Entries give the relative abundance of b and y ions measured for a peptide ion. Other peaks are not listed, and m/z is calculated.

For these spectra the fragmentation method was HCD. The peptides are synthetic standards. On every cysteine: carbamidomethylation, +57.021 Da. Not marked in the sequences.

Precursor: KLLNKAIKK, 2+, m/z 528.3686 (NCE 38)
147.113|77 "y1"
275.208|33 "y2"
469.313|42 "b4"
668.445|32 "b6"
701.467|39 "y6"
781.529|35 "b7"
814.551|100 "y7"
927.635|80 "y8"

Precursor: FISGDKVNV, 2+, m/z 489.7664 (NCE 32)
118.086|3 "y1"
232.129|4 "y2"
261.160|24 "b2"
331.198|1 "y3"
348.192|2 "b3"
416.232|1 "y8²⁺"
520.240|1 "b5"
574.320|4 "y5"
631.341|12 "y6"
718.373|100 "y7"
747.404|4 "b7"
831.457|7 "y8"
861.446|2 "b8"

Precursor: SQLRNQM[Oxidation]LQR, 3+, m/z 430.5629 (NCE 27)
175.119|5 "y1"
208.634|1 "y3²⁺"
216.098|22 "b2"
243.145|1 "b4²⁺"
282.152|1 "y4²⁺"
300.167|1 "b5²⁺"
303.178|8 "y2"
329.182|1 "b3"
346.181|1 "y5²⁺"
364.196|3 "b6²⁺"
416.262|16 "y3"
437.714|2 "b7²⁺"
481.253|17 "y7²⁺"
485.283|2 "b4"
537.795|100 "y8²⁺"
563.297|7 "y4"
599.326|4 "b5"
601.825|8 "y9²⁺"
691.356|1 "y5"
727.385|3 "b6"
805.398|1 "y6"
874.420|1 "b7"

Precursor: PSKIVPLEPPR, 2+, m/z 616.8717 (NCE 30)
175.119|23 "y1"
313.187|81 "b3"
404.240|15 "y7²⁺"
426.271|11 "b4"
460.782|11 "y8²⁺"
807.472|100 "y7"
920.556|86 "y8"
1058.625|4 "b10"

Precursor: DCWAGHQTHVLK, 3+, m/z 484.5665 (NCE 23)
147.113|4 "y1"
260.197|2 "y2"
276.065|29 "b2"
364.134|1 "b6²⁺"
431.748|2 "y7²⁺"
460.259|16 "y8²⁺"
462.144|3 "b3"
495.778|40 "y9²⁺"
588.817|100 "y10²⁺"
596.751|2 "b10²⁺"
653.293|2 "b11²⁺"
668.833|3 "y11²⁺"

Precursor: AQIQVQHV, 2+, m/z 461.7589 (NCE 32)
118.086|1 "y1"
200.103|100 "b2"
255.145|73 "y2"
305.669|1 "y5²⁺"
313.187|7 "b3"
362.211|2 "y6²⁺"
383.204|17 "y3"
441.246|1 "b4"
482.272|30 "y4"
540.314|1 "b5"
610.331|24 "y5"
723.415|53 "y6"

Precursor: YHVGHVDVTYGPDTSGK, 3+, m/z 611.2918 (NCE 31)
147.113|8 "y1"
204.134|9 "y2"
291.166|16 "y3"
297.643|9 "b5²⁺"
301.130|57 "b2"
302.650|15 "y6²⁺"
331.161|7 "y7²⁺"
347.177|5 "b6²⁺"
392.214|34 "y4"
400.198|10 "b3"
404.690|100 "b7²⁺"
412.693|3 "y8²⁺"
454.225|22 "b8²⁺"
504.749|17 "b9²⁺"
507.241|11 "y5"
586.280|11 "b10²⁺"
594.278|24 "b5"
604.294|51 "y6"
614.791|4 "b11²⁺"
661.315|87 "y7"
663.317|3 "b12²⁺"
688.328|3 "y13²⁺"
693.347|11 "b6"
716.839|5 "y14²⁺"
766.373|10 "y15²⁺"
808.374|25 "b7"
824.378|53 "y8"
834.902|3 "y16²⁺"
907.442|16 "b8"
925.426|40 "y9"
1008.490|8 "b9"
1024.495|10 "y10"
1139.521|16 "y11"
1228.575|3 "b11"
1238.590|4 "y12"

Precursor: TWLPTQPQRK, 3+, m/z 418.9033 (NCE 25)
147.113|2 "y1"
264.666|3 "y4²⁺"
288.134|40 "b2"
303.214|1 "y2"
328.696|1 "y5²⁺"
379.219|5 "y6²⁺"
401.218|4 "b3"
427.746|95 "y7²⁺"
431.272|1 "y3"
484.288|100 "y8²⁺"
528.325|28 "y4"
577.327|9 "y9²⁺"
599.319|1 "b5"
656.384|6 "y5"
727.377|1 "b6"
757.432|8 "y6"
854.484|6 "y7"